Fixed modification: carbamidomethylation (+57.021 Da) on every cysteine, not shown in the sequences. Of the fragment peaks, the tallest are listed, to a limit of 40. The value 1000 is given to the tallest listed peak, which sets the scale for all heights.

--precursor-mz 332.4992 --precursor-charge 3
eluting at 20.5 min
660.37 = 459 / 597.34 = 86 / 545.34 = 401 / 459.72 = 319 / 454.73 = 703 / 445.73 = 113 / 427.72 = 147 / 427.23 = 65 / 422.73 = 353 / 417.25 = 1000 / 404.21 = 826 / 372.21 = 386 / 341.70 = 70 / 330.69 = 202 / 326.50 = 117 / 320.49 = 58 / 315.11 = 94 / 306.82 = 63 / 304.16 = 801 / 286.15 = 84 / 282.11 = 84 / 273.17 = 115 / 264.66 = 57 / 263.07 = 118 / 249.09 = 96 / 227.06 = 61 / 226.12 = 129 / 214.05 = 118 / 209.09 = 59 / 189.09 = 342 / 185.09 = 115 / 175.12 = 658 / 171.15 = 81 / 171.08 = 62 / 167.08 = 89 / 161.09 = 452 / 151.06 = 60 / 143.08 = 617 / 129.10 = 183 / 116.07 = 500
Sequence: STM(+15.99)DKLER, probability 0.99
Modifications: oxidation on M3
Chemical formula: C39H70N12O16S
Theoretical neutral mass: 994.4753 Da
Error: +0.4 ppm
Share of listed intensity explained: 71%
Backbone bonds with an ion: 7 of 7
Protein: Phosphatidate phosphatase LPIN3 (LPIN3, Q9BQK8)
Observed mass: 994.476 Da
Fragment assignments:
161.09 → a_2+
171.08 → b_2-H2O+
175.12 → y_1+
189.09 → b_2+
249.09 → internal TM(+15.99)
263.07 → internal M(+15.99)D
264.66 → y_4-NH3++
273.17 → y_4++
286.15 → y_2-H2O+
304.16 → y_2+
326.50 → parent-H2O+++
330.69 → y_5++
372.21 → y_6-CH4SO++
404.21 → y_6++
417.25 → y_3+
422.73 → y_7-CH4SO++
445.73 → y_7-H2O++
454.73 → y_7++
545.34 → y_4+
660.37 → y_5+

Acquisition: The origin of the sample is Homo sapiens. Enzyme used for proteolysis: trypsin. Fragmentation technique: HCD.